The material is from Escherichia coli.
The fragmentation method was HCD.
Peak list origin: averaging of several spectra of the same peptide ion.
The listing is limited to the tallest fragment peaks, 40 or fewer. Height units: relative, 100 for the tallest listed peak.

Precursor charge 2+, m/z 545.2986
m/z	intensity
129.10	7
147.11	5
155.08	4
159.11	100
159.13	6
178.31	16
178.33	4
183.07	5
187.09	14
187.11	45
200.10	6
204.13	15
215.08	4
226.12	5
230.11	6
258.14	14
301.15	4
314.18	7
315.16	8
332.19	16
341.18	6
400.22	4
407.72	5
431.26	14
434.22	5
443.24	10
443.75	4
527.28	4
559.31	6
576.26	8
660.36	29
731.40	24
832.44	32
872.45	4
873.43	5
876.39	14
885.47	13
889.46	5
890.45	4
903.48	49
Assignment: SVATATQVQGK, very high, 99%
PTMs: none; Theoretical neutral mass: 1088.5826 Da; Matched intensity: 79%; Cleavages seen: 9 of 10; Taxon: Escherichia coli; Residues whose order the peaks leave open: S1-V2
Fragment ions: {"159.11": "a(2)", "903.48": "y(9)", "187.11": "b(2)", "832.44": "y(8)", "660.36": "y(6)", "731.40": "y(7)", "332.19": "y(3)", "204.13": "y(2)", "431.26": "y(4)", "258.14": "b(3)", "885.47": "y(9)-18", "443.24": "y(9)-18(2+)", "315.16": "y(3)-17", "129.10": "y(1)-18", "314.18": "y(3)-18", "559.31": "y(5)", "341.18": "b(4)-18", "230.11": "TQ internal", "407.72": "y(8)-18(2+)", "147.11": "y(1)", "301.15": "ATQ internal", "400.22": "ATQV internal", "443.75": "y(9)-18(2+)+i"}